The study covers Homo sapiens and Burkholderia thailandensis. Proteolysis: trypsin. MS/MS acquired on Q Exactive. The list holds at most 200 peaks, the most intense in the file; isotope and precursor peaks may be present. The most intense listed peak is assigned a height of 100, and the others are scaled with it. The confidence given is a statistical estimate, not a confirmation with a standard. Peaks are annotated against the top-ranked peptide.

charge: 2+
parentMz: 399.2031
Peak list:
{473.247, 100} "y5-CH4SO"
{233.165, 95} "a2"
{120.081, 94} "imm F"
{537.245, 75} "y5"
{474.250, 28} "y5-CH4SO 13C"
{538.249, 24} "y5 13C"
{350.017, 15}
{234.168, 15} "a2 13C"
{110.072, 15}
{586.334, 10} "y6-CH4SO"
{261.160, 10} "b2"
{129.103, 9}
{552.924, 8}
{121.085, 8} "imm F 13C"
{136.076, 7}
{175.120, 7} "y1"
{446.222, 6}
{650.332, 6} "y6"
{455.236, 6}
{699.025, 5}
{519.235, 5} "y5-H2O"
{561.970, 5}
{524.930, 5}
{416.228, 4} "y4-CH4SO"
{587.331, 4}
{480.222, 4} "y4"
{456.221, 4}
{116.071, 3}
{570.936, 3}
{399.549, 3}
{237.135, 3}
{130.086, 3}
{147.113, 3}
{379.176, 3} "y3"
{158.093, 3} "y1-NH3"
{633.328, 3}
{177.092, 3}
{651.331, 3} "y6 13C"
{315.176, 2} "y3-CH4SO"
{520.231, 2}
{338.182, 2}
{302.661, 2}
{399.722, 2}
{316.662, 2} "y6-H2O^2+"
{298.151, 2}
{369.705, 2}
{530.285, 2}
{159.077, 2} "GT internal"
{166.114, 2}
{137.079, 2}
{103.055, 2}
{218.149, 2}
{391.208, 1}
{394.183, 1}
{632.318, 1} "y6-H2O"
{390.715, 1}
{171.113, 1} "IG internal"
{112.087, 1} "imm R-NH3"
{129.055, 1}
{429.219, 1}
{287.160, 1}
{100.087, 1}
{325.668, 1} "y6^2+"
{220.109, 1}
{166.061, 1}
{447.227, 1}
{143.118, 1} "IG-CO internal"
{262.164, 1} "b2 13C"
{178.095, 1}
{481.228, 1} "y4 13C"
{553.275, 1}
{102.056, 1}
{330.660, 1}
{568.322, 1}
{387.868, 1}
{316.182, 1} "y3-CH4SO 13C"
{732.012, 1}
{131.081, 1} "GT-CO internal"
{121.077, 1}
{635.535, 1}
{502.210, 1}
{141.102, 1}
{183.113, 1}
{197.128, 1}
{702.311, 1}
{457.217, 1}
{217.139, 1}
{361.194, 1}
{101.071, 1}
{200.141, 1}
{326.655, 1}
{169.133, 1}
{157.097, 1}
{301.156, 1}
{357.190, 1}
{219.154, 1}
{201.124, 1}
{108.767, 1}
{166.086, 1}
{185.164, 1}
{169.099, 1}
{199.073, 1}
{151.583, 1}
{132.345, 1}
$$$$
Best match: FIGTGM[Oxidation]R, almost certain, 98%
Modified residues: oxidation on M6
Formula: C34H56N10O10S
Theoretical neutral mass: 796.3902 Da
Precursor error: +1.9 ppm
Cleavages seen: 5 of 6
Source protein: Inorganic pyrophosphatase (ppa, A0AAW9D400)
Precursor neutral mass: 796.392 Da
Stretches of unproven order: G5-M6